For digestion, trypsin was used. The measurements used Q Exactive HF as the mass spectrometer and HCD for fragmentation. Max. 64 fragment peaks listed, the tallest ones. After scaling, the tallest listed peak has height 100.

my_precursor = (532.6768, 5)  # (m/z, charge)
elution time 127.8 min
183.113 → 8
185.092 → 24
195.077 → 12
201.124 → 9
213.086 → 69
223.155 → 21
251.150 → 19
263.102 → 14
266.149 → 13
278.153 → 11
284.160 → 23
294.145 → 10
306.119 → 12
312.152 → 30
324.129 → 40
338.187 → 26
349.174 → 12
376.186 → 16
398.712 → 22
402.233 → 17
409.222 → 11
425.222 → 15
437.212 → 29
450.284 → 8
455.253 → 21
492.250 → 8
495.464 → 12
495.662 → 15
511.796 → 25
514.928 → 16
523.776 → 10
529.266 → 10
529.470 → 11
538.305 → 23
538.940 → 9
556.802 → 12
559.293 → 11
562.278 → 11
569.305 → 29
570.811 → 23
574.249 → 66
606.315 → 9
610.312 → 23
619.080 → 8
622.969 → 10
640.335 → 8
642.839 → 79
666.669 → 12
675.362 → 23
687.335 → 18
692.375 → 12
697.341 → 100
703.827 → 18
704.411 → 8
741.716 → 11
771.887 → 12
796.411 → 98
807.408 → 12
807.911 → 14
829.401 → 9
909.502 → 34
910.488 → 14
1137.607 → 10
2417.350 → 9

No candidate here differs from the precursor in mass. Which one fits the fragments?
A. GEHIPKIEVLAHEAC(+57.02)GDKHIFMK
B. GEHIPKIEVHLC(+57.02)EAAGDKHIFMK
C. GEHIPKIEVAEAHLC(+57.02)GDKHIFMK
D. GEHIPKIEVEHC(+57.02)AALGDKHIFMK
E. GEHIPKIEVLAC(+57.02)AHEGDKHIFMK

Answer: B

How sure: 0.99
Peak annotations: [(278.153, "y2"), (306.119, "b3-H2O"), (324.129, "b3"), (338.187, "y5++"), (402.233, "y6++"), (409.222, "a4"), (425.222, "y3"), (437.212, "b4"), (495.464, "y21^5"), (495.662, "y21^5 M+1"), (514.928, "b13+++"), (523.776, "y9++"), (529.266, "precursor-NH3^5"), (529.470, "precursor-NH3^5 M+1"), (538.305, "y4"), (559.293, "y10++"), (570.811, "b10++"), (666.669, "y17+++"), (675.362, "y5"), (703.827, "y12++"), (704.411, "internal-PKIEVH"), (741.716, "y19+++"), (771.887, "b13++"), (807.408, "b14++"), (807.911, "b14++ M+1")]